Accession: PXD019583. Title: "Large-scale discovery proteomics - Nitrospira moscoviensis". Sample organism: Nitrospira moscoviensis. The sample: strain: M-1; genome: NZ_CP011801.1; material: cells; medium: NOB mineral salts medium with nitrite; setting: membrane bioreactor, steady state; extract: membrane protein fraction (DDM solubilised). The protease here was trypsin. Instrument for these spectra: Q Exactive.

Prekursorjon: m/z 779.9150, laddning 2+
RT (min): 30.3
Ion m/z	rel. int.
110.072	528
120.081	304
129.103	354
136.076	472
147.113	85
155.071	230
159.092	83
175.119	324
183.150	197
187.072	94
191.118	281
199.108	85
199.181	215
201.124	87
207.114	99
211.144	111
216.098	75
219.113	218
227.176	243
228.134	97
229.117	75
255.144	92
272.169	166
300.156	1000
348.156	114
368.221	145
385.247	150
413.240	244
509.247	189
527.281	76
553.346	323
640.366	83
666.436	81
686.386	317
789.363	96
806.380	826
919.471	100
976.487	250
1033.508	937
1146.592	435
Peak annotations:
* 300.156 = b3
* 1033.508 = y10
* 806.380 = y7
* 136.076 = imm(Y)
* 1146.592 = y11
* 175.119 = y1
* 976.487 = y9
* 413.240 = b4
* 227.176 = internal IL
* 199.181 = internal IL-28
* 183.150 = internal LP-28
* 509.247 = y4
* 385.247 = a4
* 211.144 = internal LP
* 919.471 = y8
* 228.134 = internal LGG
* 187.072 = b2
* 201.124 = internal DI-28
* 640.366 = b7
* 229.117 = internal DI
Peptide call: ADILLGGLPAEYGNR (confidence 99%)
Modified residues: none
Elemental formula: C69H111N19O22
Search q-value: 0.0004
Taxon: Nitrospira moscoviensis